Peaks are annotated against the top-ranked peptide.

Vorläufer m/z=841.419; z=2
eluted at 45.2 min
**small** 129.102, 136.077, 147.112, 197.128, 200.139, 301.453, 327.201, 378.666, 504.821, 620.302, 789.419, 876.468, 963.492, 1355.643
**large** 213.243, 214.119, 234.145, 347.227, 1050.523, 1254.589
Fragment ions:
147.112	y1 +K
234.145	y2 +S
347.227	y3 +L
876.468	y8
963.492	y9 +S
1050.523	y10 +S
1254.589	y12 +GM[Oxidation]
1355.643	y13 +T
214.119	b2 +VN
327.201	b3 +L
129.102	y1-H2O
Peptide: VNLTGM[Oxidation]SSSN[Deamidated]DLVLSK
Probability: 0.90
Also possible: nothing close
Mods: oxidation on M6 and deamidation on N10; Calculated mass: 1680.8240 Da; Matched intensity: 63%; Bonds covered: 9 of 15; Precursor neutral mass: 1680.823 Da; Order not shown by the fragments: V1-N2, G5-M6, S9-V13

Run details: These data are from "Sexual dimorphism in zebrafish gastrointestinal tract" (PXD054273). The sample under study is from Danio rerio. Recorded for this sample: material: gastrointestinal tract. The protein sample was treated with trypsin for digestion. Acquisition details: instrument Q Exactive HF, fragmentation HCD.